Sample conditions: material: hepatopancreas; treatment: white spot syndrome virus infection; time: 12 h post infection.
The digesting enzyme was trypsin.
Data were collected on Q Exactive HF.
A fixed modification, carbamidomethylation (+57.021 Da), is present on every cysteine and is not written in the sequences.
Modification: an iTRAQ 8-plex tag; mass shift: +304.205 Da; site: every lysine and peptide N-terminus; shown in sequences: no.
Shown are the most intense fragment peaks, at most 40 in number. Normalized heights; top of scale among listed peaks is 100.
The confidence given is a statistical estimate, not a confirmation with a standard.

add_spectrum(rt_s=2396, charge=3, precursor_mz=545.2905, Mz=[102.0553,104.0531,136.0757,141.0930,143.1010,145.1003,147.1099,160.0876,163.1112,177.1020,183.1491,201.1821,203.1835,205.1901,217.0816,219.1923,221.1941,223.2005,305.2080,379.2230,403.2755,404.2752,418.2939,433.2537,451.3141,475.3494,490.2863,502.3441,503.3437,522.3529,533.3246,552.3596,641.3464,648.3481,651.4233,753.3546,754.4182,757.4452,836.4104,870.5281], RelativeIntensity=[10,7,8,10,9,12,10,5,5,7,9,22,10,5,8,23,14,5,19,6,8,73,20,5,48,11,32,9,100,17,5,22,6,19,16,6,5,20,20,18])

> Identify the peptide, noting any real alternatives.
IDDMGFEAK - 99%

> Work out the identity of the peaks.
* 102.0553 = E immonium
* 104.0531 = M immonium
* 418.2939 = b1+
* 451.3141 = y1+
* 522.3529 = y2+
* 533.3246 = b2+
* 648.3481 = b3+
* 836.4104 = b5+

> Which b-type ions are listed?
b1, b2, b3 and b5.

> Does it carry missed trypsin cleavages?
None.